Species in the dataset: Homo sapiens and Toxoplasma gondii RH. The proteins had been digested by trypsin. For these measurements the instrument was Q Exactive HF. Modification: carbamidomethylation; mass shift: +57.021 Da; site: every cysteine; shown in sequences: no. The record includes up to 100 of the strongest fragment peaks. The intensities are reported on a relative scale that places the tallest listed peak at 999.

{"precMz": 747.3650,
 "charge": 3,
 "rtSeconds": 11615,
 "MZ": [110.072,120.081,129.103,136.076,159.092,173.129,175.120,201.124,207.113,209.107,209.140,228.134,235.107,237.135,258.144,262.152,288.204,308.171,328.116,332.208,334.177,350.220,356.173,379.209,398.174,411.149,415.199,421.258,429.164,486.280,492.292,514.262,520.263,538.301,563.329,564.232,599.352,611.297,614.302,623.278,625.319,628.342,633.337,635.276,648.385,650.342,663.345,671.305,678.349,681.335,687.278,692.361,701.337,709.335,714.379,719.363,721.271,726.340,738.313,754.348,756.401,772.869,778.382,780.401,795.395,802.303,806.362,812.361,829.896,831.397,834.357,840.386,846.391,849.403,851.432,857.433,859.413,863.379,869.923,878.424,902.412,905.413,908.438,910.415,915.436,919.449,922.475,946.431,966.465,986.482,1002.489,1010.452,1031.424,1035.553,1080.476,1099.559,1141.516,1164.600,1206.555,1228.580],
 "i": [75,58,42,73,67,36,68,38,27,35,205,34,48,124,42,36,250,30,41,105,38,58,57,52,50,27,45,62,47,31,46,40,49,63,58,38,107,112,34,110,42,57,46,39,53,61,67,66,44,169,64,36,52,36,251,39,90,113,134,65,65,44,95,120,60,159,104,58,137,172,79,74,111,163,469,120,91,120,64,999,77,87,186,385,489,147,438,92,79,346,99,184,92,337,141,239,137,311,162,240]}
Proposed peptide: HVIAPDDTYELAHDLM[Oxidation]DLR (confident)
Error: +6.8 ppm
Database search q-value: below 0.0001
Precursor neutral mass: 2239.073 Da
Fragment ions: y7 at 915.436; y8-64 at 922.475; y15^2+ at 910.415; y8 at 986.482; y10-64 at 1164.600; y6-64 at 714.379; y2 at 288.204; y9 at 1099.559; a2 at 209.140; b8-18 at 831.397; b8 at 849.403; b10 at 1141.516; b2 at 237.135; y5-64 at 599.352; b3-18 at 332.208; y17^2+ at 1002.489; y6 at 778.382; int. PDDTYE at 721.271; H immonium at 110.072; Y immonium at 136.076; y1 at 175.120; y5 at 663.345; b4 at 421.258; b3 at 350.220; int. PDDT at 429.164; b6 at 633.337; int. PDD at 328.116; b6-18^2+ at 308.171
Looks chimeric with: AHFPLDVQWNDLDYM[Oxidation]DSR (3+, m/z 746.67): y2 at 262.152; b3 at 356.173; b6 at 681.335; y5 at 687.278; b7 at 780.401; y6 at 802.303